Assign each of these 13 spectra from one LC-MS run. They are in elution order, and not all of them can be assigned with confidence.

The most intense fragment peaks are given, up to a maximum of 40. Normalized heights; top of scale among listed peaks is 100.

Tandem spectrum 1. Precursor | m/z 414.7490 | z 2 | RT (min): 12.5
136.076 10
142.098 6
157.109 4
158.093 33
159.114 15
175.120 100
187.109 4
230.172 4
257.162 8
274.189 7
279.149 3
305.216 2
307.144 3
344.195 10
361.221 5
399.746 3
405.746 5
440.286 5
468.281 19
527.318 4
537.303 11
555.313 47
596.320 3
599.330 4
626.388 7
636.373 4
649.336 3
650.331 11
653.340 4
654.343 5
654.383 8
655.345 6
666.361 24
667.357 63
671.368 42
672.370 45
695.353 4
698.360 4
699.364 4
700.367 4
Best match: not identified

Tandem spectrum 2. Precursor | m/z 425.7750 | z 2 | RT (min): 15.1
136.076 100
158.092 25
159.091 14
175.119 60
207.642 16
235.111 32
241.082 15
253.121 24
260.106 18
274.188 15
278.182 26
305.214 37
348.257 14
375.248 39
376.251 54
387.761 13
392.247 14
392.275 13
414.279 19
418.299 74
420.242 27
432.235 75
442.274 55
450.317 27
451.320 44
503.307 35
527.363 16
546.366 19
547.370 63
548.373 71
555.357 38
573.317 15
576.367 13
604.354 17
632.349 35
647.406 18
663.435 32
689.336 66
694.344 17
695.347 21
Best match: not identified

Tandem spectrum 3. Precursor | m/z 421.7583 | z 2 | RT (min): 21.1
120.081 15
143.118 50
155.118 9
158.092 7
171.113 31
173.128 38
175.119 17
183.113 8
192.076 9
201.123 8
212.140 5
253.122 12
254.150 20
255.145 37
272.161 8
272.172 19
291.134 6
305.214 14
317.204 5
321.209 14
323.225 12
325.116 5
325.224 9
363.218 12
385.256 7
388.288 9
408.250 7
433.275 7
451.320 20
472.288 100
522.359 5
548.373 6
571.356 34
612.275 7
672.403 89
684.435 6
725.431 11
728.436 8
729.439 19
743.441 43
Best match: unidentified

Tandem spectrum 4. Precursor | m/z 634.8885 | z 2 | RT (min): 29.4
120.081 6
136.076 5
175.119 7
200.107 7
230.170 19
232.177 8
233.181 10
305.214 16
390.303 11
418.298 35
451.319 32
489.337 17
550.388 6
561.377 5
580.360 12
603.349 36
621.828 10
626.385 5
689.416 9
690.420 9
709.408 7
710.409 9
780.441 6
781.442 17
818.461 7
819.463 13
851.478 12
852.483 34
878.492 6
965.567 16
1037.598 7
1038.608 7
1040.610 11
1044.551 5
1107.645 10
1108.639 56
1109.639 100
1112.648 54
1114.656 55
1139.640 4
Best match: unassigned

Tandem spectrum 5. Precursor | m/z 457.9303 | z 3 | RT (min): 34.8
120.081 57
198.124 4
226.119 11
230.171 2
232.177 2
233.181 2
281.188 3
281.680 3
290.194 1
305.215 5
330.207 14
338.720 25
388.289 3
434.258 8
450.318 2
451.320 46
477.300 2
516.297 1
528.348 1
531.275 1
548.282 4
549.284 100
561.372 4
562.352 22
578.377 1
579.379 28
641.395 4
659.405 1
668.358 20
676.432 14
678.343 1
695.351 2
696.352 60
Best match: no confident match

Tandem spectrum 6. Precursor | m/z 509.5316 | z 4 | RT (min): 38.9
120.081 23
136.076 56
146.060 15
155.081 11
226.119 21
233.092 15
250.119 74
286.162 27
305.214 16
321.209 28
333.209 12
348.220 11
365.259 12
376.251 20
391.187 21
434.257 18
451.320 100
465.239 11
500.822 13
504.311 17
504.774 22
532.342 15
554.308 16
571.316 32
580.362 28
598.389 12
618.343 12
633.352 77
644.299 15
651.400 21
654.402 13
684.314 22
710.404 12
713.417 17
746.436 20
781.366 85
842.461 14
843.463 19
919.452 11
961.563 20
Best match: not identified

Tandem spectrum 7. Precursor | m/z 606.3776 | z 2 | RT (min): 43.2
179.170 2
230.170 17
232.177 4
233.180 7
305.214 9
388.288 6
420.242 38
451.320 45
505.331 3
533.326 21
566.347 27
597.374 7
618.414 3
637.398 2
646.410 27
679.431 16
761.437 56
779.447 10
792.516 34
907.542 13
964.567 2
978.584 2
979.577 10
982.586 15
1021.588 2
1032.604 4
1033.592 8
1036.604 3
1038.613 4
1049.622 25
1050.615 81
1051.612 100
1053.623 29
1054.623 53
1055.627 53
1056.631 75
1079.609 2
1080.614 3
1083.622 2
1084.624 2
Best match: not identified

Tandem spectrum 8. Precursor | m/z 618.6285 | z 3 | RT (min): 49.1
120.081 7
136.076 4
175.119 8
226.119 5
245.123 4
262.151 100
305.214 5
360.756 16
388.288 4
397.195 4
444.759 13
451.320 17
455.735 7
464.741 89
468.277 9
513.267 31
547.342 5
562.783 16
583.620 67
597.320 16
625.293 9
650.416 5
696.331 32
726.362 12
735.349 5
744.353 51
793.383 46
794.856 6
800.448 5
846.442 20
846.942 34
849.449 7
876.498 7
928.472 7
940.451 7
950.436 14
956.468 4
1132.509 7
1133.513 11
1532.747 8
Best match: unidentified

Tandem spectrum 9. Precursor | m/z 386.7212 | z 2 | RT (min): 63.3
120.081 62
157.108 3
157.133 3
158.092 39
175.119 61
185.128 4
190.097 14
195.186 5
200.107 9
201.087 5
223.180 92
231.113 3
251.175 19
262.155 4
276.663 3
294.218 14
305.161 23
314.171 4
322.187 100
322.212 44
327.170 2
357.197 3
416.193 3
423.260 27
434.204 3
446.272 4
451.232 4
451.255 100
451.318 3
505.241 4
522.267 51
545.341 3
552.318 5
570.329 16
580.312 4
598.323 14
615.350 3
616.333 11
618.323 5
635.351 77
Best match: unidentified

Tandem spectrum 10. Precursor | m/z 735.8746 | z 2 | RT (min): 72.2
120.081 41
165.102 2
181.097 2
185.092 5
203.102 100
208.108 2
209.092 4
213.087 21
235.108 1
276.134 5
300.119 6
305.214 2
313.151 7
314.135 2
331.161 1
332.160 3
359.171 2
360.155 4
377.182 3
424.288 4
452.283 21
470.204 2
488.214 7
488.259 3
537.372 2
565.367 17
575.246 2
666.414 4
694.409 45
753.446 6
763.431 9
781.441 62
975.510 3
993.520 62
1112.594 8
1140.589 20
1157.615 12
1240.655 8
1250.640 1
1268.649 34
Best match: unassigned

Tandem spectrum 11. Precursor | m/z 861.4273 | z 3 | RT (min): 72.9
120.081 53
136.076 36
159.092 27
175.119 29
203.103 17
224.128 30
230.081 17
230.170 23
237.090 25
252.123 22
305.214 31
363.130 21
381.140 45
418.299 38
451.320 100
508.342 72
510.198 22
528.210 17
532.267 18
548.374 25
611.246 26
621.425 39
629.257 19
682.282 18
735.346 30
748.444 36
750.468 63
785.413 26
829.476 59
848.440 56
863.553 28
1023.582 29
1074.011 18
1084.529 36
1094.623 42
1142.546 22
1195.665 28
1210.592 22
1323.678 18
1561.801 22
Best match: unknown

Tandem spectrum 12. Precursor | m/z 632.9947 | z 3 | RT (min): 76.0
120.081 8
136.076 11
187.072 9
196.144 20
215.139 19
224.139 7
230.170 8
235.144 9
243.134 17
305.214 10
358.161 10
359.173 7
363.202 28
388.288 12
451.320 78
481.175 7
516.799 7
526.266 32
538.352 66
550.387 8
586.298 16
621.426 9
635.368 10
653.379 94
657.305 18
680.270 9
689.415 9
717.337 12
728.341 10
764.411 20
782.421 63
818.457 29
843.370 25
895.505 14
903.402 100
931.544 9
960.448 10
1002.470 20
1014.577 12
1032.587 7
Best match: unassigned

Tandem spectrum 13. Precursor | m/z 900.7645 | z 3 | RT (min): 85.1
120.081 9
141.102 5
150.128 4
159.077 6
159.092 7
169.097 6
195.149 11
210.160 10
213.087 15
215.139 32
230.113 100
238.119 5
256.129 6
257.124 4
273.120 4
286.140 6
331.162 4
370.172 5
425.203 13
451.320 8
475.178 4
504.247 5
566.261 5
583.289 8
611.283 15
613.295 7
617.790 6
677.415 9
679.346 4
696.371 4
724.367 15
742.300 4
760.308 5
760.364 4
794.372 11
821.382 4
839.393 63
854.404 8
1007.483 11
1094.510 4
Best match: no reliable match

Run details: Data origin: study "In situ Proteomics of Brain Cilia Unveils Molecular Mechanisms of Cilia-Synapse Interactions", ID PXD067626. Sample organism: Mus musculus. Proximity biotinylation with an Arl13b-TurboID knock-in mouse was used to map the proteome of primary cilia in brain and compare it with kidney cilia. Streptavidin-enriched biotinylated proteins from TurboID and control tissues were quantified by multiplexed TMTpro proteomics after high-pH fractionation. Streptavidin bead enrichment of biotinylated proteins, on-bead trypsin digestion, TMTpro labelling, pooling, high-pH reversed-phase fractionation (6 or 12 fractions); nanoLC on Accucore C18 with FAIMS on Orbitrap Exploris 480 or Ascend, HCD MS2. Conditions of this sample: extract: streptavidin-enriched biotinylated proteins; fraction: fraction 4. Protease used: trypsin. Fragment ions were generated by HCD.